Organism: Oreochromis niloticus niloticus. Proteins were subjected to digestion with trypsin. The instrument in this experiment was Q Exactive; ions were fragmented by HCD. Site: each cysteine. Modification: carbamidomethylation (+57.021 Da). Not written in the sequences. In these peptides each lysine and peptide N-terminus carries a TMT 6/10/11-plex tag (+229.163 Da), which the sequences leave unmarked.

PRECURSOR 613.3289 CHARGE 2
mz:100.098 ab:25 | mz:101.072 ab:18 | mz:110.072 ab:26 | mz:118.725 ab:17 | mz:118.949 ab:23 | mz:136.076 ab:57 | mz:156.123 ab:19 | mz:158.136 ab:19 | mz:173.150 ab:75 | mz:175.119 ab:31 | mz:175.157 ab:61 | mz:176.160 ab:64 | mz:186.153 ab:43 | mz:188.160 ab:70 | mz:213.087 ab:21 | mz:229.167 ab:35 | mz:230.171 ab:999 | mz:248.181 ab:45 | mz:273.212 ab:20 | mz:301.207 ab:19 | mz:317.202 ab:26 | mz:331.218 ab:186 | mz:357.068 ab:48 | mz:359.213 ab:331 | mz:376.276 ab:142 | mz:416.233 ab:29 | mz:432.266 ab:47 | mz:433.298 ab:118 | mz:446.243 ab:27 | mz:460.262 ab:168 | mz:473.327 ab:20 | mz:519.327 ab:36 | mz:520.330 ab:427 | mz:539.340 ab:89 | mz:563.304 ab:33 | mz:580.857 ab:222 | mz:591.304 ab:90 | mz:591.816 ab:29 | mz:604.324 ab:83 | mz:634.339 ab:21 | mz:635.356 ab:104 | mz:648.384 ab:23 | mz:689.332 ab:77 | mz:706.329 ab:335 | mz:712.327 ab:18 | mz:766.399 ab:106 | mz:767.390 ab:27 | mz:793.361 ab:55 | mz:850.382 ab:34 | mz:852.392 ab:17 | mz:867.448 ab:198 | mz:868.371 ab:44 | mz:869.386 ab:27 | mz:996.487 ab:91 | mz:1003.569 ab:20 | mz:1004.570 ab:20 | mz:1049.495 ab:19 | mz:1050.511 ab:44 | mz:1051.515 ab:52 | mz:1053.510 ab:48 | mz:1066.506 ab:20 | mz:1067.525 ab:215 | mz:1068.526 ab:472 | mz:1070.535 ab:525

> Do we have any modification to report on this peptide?
No modifications to list.

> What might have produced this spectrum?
{"ETMDSGK": "99%"}

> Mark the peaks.
whole tag 230.171 | a1 331.218 | b1 359.213 | y1 376.276 | a2 432.266 | y2 433.298 | b2 460.262 | y3 520.330 | a3 563.304 | b3 591.304 | precursor-H2O²⁺ 604.324 | y4 635.356 | b4 706.329 | y5 766.399 | b5 793.361 | b6 850.382 | y6 867.448

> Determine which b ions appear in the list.
b1, b2, b3, b4, b5 and b6.